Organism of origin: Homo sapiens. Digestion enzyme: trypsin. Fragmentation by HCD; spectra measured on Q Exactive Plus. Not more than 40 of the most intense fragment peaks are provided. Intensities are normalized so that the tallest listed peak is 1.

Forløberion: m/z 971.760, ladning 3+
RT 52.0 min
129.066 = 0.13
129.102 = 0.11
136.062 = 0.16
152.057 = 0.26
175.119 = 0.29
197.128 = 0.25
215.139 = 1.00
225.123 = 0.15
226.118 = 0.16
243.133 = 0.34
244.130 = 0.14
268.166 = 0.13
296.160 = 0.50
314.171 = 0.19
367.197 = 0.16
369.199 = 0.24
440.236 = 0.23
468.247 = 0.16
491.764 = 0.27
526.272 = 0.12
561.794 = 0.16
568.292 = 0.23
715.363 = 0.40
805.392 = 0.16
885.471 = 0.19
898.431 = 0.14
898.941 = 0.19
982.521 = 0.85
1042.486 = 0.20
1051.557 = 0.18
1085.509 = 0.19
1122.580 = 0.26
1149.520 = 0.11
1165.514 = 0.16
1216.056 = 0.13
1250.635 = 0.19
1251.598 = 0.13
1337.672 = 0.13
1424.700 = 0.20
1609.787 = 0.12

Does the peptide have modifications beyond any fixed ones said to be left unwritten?
Yes, as follows: carbamidomethylation on C6 and phosphorylation on S19.

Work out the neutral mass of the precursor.
2912.258 Da, i.e. (m/z − 1.00728) × 3.

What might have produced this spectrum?
  EIAATC[+57.0215]SGTEWGQSSGAAS[+79.9663]PGLFQAGHR (99%)

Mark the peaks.
- y1, 175.12
- y3, 369.20
- y4, 440.24
- y5, 568.29
- y6, 715.36
- y8, 885.47
- y9, 982.52
- y9(2+), 491.76
- y10, 1149.52
- b2, 243.13
- b3, 314.17
- y10-H3PO4(2+), 526.27
- y11-H3PO4, 1122.58
- y11-H3PO4(2+), 561.79
- y13-H3PO4, 1250.64
- y14-H3PO4, 1337.67
- y15-H3PO4, 1424.70
- y17-H3PO4, 1609.79
- y17-H3PO4(2+), 805.39
- y18-H3PO4(2+), 898.43
- y22-H3PO4(2+), 1085.51
- y23-H3PO4(2+), 1165.51
- y24-H3PO4(2+), 1216.06
- b2-H2O, 225.12
- b3-H2O, 296.16
- b4-H2O, 367.20
- b5-H2O, 468.25
- a2, 215.14
- internal GA, 129.07
- internal AAT-H2O, 226.12
- internal AAT, 244.13
- internal PGL, 268.17
- y18-H3PO4(2+) M+1, 898.94

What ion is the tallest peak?
m/z 215.139, ion a2, the first 2 residues (EI), charge 1+, minus CO.

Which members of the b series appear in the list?
b2 and b3.

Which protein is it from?
Protein numb homolog (NUMB, P49757), residues 407 to 434.

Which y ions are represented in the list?
y1, y3, y4, y5, y6, y8, y9 and y10.